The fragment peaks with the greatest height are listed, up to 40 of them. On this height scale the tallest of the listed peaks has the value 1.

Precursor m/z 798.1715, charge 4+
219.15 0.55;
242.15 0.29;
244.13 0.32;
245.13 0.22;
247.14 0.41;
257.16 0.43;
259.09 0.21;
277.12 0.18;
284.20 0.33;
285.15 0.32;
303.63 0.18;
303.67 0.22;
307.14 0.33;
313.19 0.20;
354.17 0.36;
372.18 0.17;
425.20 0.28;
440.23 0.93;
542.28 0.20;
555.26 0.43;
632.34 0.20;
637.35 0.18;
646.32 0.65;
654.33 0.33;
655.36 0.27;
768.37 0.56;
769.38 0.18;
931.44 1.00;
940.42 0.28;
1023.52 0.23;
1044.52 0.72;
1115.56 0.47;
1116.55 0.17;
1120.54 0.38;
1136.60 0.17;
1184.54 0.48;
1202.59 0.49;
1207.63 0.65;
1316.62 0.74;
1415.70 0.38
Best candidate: VFESIGK(cm)FGLALAVAGGVVNSALYNVDAGHR
P(correct): 35%
Lower-ranked matches: n/a
Observed mass: 3188.657 Da
Annotated peaks: a2 = 219.15 | GLA internal = 242.15 | GK(cm) internal = 244.13 | b2 = 247.14 | FE internal = 277.12 | LAV internal = 284.20 | VAGG internal = 285.15 | VVN internal = 313.19 | y4 = 440.23 | y5 = 555.26 | y6 = 654.33 | y7 = 768.37 | y8 = 931.44 | b9 = 1023.52 | y9 = 1044.52 | y10 = 1115.56 | b10 = 1136.60 | y11 = 1202.59 | b11 = 1207.63 | y12 = 1316.62 | y13 = 1415.70

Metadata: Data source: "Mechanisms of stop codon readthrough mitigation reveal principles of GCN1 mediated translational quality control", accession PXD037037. The study covers Caenorhabditis elegans and Homo sapiens. Digestion: trypsin. Tandem mass spectra were obtained on Q Exactive HF by means of HCD fragmentation.